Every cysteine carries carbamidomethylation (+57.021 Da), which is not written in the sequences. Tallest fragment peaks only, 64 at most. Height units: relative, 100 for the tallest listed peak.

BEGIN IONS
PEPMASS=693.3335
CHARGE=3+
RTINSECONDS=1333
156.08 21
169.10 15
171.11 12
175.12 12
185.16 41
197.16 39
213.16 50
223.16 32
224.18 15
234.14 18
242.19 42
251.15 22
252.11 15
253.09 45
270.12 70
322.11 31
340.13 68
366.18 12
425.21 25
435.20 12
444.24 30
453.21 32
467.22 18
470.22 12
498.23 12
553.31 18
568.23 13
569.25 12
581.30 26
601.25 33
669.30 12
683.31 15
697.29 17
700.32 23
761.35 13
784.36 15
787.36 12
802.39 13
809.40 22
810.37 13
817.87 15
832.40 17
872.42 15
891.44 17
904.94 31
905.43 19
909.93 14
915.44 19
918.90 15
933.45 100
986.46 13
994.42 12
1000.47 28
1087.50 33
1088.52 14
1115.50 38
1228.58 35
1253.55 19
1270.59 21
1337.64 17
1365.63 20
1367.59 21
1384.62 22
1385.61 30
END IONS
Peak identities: 270.12 -> y2 +HN | 918.90 -> y16(2+) | 242.19 -> b2 +KL | 444.24 -> b4 +SD | 581.30 -> b5 +H | 904.94 -> b16(2+) | 252.11 -> y2-H2O | 253.09 -> y2-NH3 | 1367.59 -> y12-NH3 | 224.18 -> b2-H2O | 553.31 -> a5 | 322.11 -> int. SDH-H2O | 340.13 -> int. SDH | 366.18 -> int. DHI | 453.21 -> int. LSDH
Hits:
#1 KLSDHIDEITREQGGEHN (prob. 0.90)
Chemical formula: C85H136N28O33 | Error: -1.8 ppm | Matched intensity: 31% | Backbone bonds with an ion: 4 of 17 | Taxon: Madurella mycetomatis | Precursor neutral mass: 2076.979 Da | Order not fixed by the main ion series: K1-L2, S3-D4, I6-E16, H17-N18

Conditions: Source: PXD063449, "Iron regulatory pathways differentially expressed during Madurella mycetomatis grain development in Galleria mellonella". Sample from Madurella mycetomatis. Sample conditions: strain: MM55; material: mycelia; treatment: iron limitation; time: 7 days; medium: iron-deplete yeast nitrogen base with glucose and glutamine, pH 6.5; extract: SDS lysate, FASP tryptic digest. Digest: trypsin. The mass spectrometer used was Q Exactive, with HCD as the fragmentation method.